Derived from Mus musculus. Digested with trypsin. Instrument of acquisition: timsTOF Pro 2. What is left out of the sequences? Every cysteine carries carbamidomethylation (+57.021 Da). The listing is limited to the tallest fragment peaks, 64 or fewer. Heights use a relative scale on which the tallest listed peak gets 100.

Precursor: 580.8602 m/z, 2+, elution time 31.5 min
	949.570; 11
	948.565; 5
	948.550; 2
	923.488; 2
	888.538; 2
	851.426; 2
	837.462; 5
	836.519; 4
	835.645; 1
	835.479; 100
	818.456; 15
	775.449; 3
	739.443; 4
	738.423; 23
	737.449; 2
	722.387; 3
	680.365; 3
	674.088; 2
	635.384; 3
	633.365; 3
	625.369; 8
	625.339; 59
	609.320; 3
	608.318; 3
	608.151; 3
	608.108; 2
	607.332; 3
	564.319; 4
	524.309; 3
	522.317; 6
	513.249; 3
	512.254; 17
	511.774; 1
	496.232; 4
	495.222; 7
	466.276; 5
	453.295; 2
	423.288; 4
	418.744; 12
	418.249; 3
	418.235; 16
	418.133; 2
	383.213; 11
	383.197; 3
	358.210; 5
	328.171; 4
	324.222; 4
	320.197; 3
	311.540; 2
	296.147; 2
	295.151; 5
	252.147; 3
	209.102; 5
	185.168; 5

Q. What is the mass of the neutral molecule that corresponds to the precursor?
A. The neutral mass is 1159.706 Da, from (m/z − 1.00728) × 2.

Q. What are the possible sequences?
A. LVIPILEAHR
Chance of being right: 0.99

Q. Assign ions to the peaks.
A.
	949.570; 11 [n/a]
	948.565; 5 [y8]
	948.550; 2 [n/a]
	923.488; 2 [n/a]
	888.538; 2 [n/a]
	851.426; 2 [n/a]
	837.462; 5 [n/a]
	836.519; 4 [n/a]
	835.645; 1 [n/a]
	835.479; 100 [y7]
	818.456; 15 [y7-NH3]
	775.449; 3 [n/a]
	739.443; 4 [n/a]
	738.423; 23 [y6]
	737.449; 2 [n/a]
	722.387; 3 [n/a]
	680.365; 3 [n/a]
	674.088; 2 [n/a]
	635.384; 3 [n/a]
	633.365; 3 [n/a]
	625.369; 8 [n/a]
	625.339; 59 [y5]
	609.320; 3 [n/a]
	608.318; 3 [y5-NH3]
	608.151; 3 [n/a]
	608.108; 2 [n/a]
	607.332; 3 [y5-H2O]
	564.319; 4 [n/a]
	524.309; 3 [y9++]
	522.317; 6 [n/a]
	513.249; 3 [n/a]
	512.254; 17 [y4]
	511.774; 1 [n/a]
	496.232; 4 [n/a]
	495.222; 7 [y4-NH3]
	466.276; 5 [y8-NH3++]
	453.295; 2 [n/a]
	423.288; 4 [n/a]
	418.744; 12 [n/a]
	418.249; 3 [y7++]
	418.235; 16 [n/a]
	418.133; 2 [n/a]
	383.213; 11 [y3]
	383.197; 3 [n/a]
	358.210; 5 [n/a]
	328.171; 4 [n/a]
	324.222; 4 [n/a]
	320.197; 3 [n/a]
	311.540; 2 [n/a]
	296.147; 2 [n/a]
	295.151; 5 [y2-NH3]
	252.147; 3 [n/a]
	209.102; 5 [AH internal]
	185.168; 5 [a2]

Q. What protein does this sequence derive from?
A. Dedicator of cytokinesis protein 8 (Dock8, Q8C147), residues 1755 to 1764.

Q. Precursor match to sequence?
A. Against the calculated m/z of 580.8611, the error is -1.6 ppm.

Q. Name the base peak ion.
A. At m/z 835.479 the ion is y7, which denotes the last 7 residues (PILEAHR), charge 1+.

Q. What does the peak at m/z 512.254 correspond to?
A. The peak at m/z 512.254 is the ion y4, which here means the last 4 residues (EAHR), charge 1+.